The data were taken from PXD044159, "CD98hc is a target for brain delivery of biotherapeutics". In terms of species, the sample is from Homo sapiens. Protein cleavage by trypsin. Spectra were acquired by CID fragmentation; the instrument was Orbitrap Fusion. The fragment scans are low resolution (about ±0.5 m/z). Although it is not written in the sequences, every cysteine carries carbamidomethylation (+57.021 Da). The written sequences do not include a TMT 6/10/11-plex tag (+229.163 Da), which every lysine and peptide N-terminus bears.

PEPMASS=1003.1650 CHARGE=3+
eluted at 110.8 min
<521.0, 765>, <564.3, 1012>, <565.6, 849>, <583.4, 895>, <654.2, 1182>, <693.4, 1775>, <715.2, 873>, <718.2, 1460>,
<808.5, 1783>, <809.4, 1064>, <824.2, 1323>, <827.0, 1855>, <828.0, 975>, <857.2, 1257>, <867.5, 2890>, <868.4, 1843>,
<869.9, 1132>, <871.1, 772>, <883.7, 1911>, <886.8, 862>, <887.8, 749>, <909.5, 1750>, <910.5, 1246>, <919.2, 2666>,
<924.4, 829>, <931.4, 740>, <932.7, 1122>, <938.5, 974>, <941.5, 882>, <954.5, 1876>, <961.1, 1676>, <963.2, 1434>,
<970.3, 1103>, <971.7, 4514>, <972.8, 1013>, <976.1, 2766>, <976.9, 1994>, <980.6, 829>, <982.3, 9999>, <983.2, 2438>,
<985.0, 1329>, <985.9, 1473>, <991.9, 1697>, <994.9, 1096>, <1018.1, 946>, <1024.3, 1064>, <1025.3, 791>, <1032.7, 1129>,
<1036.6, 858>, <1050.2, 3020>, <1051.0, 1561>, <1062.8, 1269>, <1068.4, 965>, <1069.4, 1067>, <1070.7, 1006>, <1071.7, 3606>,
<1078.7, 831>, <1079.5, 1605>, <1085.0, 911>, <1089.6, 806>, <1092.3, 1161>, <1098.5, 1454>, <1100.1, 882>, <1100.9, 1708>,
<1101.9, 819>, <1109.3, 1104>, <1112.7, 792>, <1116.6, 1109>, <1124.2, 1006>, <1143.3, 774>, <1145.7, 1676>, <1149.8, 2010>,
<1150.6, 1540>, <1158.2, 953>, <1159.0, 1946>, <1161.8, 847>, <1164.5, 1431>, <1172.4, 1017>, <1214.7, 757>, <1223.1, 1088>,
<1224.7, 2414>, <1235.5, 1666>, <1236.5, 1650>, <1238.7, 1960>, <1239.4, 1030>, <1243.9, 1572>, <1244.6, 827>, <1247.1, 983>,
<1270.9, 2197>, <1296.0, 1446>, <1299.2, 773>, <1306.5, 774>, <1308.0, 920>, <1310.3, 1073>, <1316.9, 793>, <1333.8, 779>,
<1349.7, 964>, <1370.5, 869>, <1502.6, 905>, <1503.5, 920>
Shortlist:
- DQLEAHIQAAQAM(ox)LAM(ox)DTDETSK (confidence 99%)
Elemental formula: C119[13C]8H209N31[15N]2O46S2
Theoretical neutral mass: 3006.4680 Da
Error: +1.7 ppm
Intensity explained: 22%
Backbone bonds with an ion: 16 of 22
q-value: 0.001
Protein match: Laminin subunit alpha-5 (LAMA5, O15230)
Taxon: Homo sapiens
Peaks accounted for: 564.3 [y3], 693.4 [y4], 808.5 [y5], 909.5 [y6], 1024.3 [y7], 1502.6 [y11], 886.8 [y14 2+], 715.2 [b4], 1036.6 [b7], 1164.5 [b8], 1235.5 [b9], 1306.5 [b10], 718.2 [b11 2+], 827.0 [b13 2+], 883.7 [b14 2+], 919.2 [b15 2+], 1050.2 [b17 2+], 1158.2 [b19 2+], 1316.9 [b22 2+], 809.4 [y5 isotope], 910.5 [y6 isotope], 1025.3 [y7 isotope], 1503.5 [y11 isotope]